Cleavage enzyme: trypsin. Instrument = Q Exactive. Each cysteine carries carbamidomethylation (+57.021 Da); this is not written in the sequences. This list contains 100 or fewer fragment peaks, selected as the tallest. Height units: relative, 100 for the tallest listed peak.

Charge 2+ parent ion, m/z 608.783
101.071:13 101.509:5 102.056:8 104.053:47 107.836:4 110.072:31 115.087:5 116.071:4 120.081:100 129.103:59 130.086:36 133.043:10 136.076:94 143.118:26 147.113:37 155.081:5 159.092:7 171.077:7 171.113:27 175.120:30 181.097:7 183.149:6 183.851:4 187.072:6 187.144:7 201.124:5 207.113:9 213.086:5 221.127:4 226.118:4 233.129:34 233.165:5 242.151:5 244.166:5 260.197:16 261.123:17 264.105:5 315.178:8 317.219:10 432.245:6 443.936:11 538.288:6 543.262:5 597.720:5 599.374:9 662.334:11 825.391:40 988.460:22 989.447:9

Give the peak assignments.
m/z 147.11: y1+
m/z 260.20: y2+
m/z 317.22: y3+
m/z 432.25: y4+
m/z 662.33: y6+
m/z 825.39: y7+
m/z 988.46: y8+
m/z 543.26: y9++
m/z 129.10: y1-H2O+
m/z 130.09: y1-NH3+
m/z 102.06: imm E
m/z 104.05: imm M
m/z 136.08: imm Y

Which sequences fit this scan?
MPYYTEDGLK
Certainty: very high

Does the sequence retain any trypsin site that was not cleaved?
No, none.

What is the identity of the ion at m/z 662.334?
That peak, m/z 662.334, is y6+: the last 6 residues (TEDGLK), charge 1+.

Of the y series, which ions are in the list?
y1, y2, y3, y4, y6, y7, y8 and y9.

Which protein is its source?
ZinT domain-containing protein (HMPREF9195_01263, A0AA87NM68, Treponema medium), residues 68 to 77.